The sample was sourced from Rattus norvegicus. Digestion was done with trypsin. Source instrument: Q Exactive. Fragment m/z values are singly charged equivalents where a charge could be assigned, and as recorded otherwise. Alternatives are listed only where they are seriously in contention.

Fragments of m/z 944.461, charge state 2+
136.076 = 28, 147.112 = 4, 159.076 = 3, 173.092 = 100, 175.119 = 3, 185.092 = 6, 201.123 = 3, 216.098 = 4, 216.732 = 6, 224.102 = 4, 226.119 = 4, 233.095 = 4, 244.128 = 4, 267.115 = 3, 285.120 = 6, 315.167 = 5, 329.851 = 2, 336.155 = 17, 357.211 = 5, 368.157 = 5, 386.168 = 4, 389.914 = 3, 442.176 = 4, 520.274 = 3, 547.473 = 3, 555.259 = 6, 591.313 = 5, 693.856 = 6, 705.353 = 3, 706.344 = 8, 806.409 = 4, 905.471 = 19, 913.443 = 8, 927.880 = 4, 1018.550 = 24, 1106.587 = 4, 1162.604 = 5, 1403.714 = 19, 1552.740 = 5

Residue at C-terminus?
Glycine, symbol G.

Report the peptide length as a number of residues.
Its length is 18 residues.

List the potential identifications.
- KDLYANTVLSGGTTMYPG [99%]

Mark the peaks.
mz,ion
136.076,immonium Y
159.076,int GT
173.092,y2
201.123,int TV
216.098,int NT
226.119,b2-H2O
233.095,int TM
244.128,b2
315.167,int NTV
336.155,y3
357.211,b3
520.274,b4
591.313,b5
705.353,b6
806.409,b7
905.471,b8
1018.550,b9
1162.604,b11
1403.714,b14-H2O
1552.740,b15

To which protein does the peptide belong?
Actin, cytoplasmic 2 (Actg1, P63259), residues 291 to 308 (other genes whose proteins hold it: 4).

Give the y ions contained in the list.
y2 and y3.

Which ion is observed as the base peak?
m/z 173.092: y2, the last 2 residues (PG), charge 1+.